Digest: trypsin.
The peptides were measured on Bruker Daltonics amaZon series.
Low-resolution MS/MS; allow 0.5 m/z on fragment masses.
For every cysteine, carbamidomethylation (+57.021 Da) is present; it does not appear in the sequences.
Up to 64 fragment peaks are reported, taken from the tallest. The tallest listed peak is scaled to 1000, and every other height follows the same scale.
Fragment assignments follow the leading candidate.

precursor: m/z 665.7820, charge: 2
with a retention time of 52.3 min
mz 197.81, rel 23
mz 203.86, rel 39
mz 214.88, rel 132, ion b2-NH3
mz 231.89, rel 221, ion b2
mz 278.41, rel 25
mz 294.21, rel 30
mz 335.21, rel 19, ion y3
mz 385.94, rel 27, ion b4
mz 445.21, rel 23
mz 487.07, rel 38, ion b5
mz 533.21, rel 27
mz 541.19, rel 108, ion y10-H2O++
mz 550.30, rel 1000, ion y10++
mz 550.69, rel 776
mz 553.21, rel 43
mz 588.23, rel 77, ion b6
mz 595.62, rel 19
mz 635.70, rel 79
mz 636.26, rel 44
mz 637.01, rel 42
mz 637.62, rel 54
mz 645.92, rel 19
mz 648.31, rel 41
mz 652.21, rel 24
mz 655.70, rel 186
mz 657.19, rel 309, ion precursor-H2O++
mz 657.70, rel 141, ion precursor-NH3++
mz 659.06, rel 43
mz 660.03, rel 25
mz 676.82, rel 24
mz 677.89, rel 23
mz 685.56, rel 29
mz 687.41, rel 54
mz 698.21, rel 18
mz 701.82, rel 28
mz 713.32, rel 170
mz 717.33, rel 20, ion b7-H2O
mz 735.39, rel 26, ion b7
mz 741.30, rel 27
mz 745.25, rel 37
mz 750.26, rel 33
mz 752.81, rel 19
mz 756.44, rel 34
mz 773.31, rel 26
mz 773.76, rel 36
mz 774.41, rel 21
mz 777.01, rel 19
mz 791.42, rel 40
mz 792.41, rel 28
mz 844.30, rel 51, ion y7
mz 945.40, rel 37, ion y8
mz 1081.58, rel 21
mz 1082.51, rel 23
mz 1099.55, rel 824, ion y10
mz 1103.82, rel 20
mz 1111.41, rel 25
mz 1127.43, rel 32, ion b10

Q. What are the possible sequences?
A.
- ACPGTTFCTMGK, 99%